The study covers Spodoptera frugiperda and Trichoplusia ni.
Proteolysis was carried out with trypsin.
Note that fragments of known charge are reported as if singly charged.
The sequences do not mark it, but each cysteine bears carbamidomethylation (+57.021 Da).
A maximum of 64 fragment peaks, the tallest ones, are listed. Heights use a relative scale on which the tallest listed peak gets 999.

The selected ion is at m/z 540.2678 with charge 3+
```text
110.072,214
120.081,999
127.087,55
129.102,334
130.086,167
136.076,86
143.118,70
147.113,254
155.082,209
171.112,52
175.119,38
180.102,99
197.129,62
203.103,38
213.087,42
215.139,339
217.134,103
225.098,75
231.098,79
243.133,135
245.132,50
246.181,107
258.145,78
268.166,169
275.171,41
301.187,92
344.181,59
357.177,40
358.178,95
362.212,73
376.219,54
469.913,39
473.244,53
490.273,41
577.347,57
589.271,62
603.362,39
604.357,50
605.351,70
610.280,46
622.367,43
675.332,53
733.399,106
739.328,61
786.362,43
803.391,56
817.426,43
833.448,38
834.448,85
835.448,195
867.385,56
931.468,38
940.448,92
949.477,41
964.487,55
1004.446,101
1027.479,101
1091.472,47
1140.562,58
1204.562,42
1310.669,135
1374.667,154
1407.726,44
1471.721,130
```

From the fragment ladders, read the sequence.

The precursor sits at m/z 540.2678 with charge 3+, so the neutral mass is 1617.782 Da.

y series (read from the C-terminus; start 19.018, water plus a proton):
y1 147.113: +128.095 = K
y2 275.171: +128.058 = Q
y3 376.219: +101.048 = T
y5 610.280: +234.061 = a gap (could be M(+15.99) + S, in either order)
y6 739.328: +129.048 = E
y7 867.385: +128.057 = Q
y8 1004.446: +137.061 = H
y9 1091.472: +87.026 = S
y10 1204.562: +113.090 = L/I
y12 1374.667: +170.105 = a gap (could be A + V, or G + L/I, in either order)
y13 1471.721: +97.054 = P
Difference between MH+ and the last y ion: 147.07 = F

These steps get as far as FP[170.105]LSHQE[234.061]TQK, leaving the gaps open. L stands for leucine or isoleucine, which have the same mass.

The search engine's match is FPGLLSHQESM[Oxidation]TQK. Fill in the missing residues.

The gap of 170.105 is GL, calculated 170.106.
The gap of 234.061 is SM[Oxidation], calculated 234.067.
The peptide's calculated mass is 1617.782 Da.

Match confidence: very strong, 99%
Fragment annotation:
imm. H: 110.072
imm. F: 120.081
PG-CO internal: 127.087
y1-H2O: 129.102
y1-NH3: 130.086
GL-CO internal: 143.118
y1: 147.113
PG internal: 155.082
GL internal: 171.112
y3-NH3++: 180.102
a2: 217.134
SH internal: 225.098
b2: 245.132
y2-NH3: 258.145
PGL internal: 268.166
y2: 275.171
y3: 376.219
y5: 610.280
y6-CH4SO: 675.332
y6: 739.328
y7-CH4SO: 803.391
y7: 867.385
y8-CH4SO: 940.448
y8: 1004.446
y9-CH4SO: 1027.479
y9: 1091.472
y10-CH4SO: 1140.562
y10: 1204.562
y12-CH4SO: 1310.669
y12: 1374.667
y13-CH4SO: 1407.726
y13: 1471.721